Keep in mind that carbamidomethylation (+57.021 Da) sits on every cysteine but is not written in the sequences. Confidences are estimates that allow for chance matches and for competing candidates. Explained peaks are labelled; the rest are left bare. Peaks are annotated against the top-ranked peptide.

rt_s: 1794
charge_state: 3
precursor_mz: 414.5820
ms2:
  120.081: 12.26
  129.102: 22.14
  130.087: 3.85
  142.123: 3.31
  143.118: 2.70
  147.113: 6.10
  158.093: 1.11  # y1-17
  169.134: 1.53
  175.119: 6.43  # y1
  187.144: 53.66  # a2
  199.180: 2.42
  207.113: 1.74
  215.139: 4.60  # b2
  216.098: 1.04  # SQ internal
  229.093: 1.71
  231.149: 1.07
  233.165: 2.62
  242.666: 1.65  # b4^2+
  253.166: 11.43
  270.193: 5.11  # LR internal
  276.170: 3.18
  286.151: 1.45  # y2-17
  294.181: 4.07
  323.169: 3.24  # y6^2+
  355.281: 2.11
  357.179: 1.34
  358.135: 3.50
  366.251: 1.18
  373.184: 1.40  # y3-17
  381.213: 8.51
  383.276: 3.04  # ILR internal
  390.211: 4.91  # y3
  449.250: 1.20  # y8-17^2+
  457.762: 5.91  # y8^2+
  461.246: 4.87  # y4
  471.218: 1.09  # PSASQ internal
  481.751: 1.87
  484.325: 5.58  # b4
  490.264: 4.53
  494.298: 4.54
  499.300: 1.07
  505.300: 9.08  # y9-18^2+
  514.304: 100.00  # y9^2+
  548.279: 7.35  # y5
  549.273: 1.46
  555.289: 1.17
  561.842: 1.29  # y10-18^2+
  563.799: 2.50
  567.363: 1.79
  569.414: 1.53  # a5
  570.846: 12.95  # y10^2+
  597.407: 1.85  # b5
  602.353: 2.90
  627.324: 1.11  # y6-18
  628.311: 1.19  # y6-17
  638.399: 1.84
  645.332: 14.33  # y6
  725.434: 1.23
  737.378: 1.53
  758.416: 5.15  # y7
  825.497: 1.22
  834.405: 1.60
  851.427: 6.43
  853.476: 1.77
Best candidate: TILRIPSASQR, firm
Modified residues: none
Formula: C53H96N18O16
Theoretical neutral mass: 1240.7252 Da
Neutral mass: 1240.724 Da

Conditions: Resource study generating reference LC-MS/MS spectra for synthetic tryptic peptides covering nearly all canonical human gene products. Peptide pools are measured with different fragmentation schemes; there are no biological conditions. Sample details: run type: standard. Spectra were acquired by HCD fragmentation. Sample: chemically synthesised peptides.